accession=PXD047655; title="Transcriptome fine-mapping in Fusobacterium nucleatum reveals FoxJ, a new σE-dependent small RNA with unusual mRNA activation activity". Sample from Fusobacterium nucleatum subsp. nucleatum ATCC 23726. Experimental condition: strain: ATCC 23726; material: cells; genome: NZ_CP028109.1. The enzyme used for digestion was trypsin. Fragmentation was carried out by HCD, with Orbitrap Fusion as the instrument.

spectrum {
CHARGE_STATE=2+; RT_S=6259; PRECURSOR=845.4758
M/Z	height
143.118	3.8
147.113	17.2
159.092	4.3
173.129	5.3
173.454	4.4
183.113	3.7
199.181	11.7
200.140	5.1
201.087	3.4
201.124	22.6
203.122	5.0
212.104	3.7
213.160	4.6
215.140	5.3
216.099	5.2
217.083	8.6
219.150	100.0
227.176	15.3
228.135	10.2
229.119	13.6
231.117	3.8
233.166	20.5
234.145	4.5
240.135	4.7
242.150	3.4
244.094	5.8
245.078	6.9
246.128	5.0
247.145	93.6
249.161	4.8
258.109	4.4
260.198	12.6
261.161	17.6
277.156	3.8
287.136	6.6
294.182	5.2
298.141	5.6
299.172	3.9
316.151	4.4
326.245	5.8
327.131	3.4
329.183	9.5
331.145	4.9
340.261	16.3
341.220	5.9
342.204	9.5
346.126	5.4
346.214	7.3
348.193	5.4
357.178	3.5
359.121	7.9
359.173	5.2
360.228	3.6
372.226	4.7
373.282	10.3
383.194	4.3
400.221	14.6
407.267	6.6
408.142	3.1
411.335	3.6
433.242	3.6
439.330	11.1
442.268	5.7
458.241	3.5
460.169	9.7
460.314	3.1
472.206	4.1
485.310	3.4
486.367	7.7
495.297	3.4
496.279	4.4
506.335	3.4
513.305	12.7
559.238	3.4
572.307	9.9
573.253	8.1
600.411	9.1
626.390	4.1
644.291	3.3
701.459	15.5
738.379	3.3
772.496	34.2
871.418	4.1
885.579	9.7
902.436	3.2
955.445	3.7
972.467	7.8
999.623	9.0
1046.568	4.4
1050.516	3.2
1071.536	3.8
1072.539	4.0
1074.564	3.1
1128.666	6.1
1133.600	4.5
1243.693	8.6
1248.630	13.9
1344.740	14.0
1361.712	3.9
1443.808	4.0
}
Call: VFVTDENIATNLLIK (99%)
Calculated mass: 1688.9349 Da; Precursor mass error: +1.3 ppm; Explained intensity: 65%; Backbone bonds with an ion: 13 of 14; Protein's organism: Fusobacterium nucleatum; Stretches of unproven order: V1-F2
Peak annotations: 147.11 -> y_1; 173.13 -> internal VT-CO; 183.11 -> internal VT-H2O; 199.18 -> internal LL-CO; 200.14 -> internal NI-CO; 201.12 -> internal VT; 216.10 -> internal TN; 217.08 -> internal TD; 219.15 -> a_2; 227.18 -> internal LL; 228.14 -> internal NI; 244.09 -> internal EN; 245.08 -> internal DE; 247.15 -> b_2; 260.20 -> y_2; 287.14 -> internal ATN; 298.14 -> internal VTD-H2O; 299.17 -> internal NIA; 316.15 -> internal VTD; 329.18 -> internal TNL; 340.26 -> internal LLI; 341.22 -> internal NLL; 346.13 -> internal TDE; 346.21 -> b_3; 348.19 -> internal FVT; 357.18 -> internal ENI; 359.12 -> internal DEN; 373.28 -> y_3; 400.22 -> internal NIAT; 442.27 -> internal TNLL; 460.17 -> internal TDEN; 472.21 -> internal DENI; 486.37 -> y_4; 600.41 -> y_5; 701.46 -> y_6; 772.50 -> y_7; 885.58 -> y_8; 972.47 -> b_9-NH3; 999.62 -> y_9; 1072.54 -> b_10-H2O; 1128.67 -> y_10; 1243.69 -> y_11; 1344.74 -> y_12; 1443.81 -> y_13